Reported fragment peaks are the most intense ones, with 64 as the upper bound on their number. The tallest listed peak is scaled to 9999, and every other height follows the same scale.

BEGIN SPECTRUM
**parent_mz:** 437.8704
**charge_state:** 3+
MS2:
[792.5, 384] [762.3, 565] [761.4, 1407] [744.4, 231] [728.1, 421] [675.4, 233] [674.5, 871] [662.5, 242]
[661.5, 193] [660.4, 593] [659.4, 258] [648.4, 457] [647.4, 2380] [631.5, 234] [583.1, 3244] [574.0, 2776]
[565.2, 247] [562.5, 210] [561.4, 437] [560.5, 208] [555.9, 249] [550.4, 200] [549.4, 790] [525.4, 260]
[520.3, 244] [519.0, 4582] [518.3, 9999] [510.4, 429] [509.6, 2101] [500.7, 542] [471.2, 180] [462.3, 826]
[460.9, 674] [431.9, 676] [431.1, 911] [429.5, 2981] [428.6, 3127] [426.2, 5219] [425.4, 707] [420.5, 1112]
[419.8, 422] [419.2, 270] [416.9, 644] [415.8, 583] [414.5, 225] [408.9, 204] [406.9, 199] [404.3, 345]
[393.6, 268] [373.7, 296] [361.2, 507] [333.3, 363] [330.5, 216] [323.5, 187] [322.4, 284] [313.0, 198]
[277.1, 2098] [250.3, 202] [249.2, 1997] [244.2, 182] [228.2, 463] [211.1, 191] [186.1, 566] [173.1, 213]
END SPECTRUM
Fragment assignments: 361.2: y(2), 462.3: y(3), 549.4: y(4), 792.5: y(6), 460.9: y(7)^2, 518.3: y(8)^2, 583.1: y(9)^2, 277.1: b(2), 520.3: b(4), 426.2: b(7)^2, 574.0: y(9)-H2O^2, 249.2: a(2), 509.6: y(8)-H2O^2 or y(8)-NH3^2, 550.4: y(4) 13C
Peptide: FEDKDQSTWR
Match confidence: high, 99%
Chemical formula: C57H82N16O20; Monoisotopic mass: 1310.5891 Da; Error: +0.2 ppm; Intensity explained: 50%; Bond coverage: 7 of 9; Measured neutral mass: 1310.589 Da; Order taken from the database: D5-Q6, W9-R10

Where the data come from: Species listed for the study: Bathymodiolus thermophilus and Bathymodiolus azoricus. Sample conditions: material: gill tissue. Digestion enzyme: trypsin. Fragments were measured at unit resolution, so match them within 0.5 m/z.